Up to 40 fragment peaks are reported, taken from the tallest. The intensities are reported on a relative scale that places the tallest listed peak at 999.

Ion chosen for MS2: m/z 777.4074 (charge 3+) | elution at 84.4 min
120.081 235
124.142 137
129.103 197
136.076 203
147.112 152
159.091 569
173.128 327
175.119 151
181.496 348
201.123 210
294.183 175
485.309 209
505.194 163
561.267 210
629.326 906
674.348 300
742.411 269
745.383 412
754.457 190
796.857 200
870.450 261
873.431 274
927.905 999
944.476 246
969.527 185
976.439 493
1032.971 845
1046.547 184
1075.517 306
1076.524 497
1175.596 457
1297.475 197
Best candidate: KGVSLPATYEEWVQLPEQQK
Confidence: 0.90
Next best: none in contention
Molecular formula: C106H164N26O33; Calculated monoisotopic mass: 2329.1954 Da; Precursor error: +2.1 ppm; Matched intensity: 34%; Cleavages seen: 8 of 19; Taxon: Toxoplasma gondii; Order not fixed by the main ion series: K1-L5, P6-T8, Y9-E10, V13-Q14, P16-Q19
Matched peaks:
120.081 235 none
124.142 137 none
129.103 197 y1-H2O
136.076 203 imm(Y)
147.112 152 y1
159.091 569 imm(W)
173.128 327 none
175.119 151 none
181.496 348 none
201.123 210 none
294.183 175 none
485.309 209 b5
505.194 163 none
561.267 210 none
629.326 906 y5
674.348 300 none
742.411 269 y6
745.383 412 none
754.457 190 b8
796.857 200 none
870.450 261 none
873.431 274 none
927.905 999 none
944.476 246 none
969.527 185 y8
976.439 493 none
1032.971 845 none
1046.547 184 b10
1075.517 306 none
1076.524 497 none
1175.596 457 b11
1297.475 197 none

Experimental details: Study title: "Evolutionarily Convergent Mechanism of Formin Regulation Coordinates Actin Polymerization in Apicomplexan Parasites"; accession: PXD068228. Taxonomy: Toxoplasma gondii ME49. Sample conditions: strain: ME49; extract: in-gel tryptic digest. The proteins had been digested by trypsin. Recorded on Orbitrap Eclipse.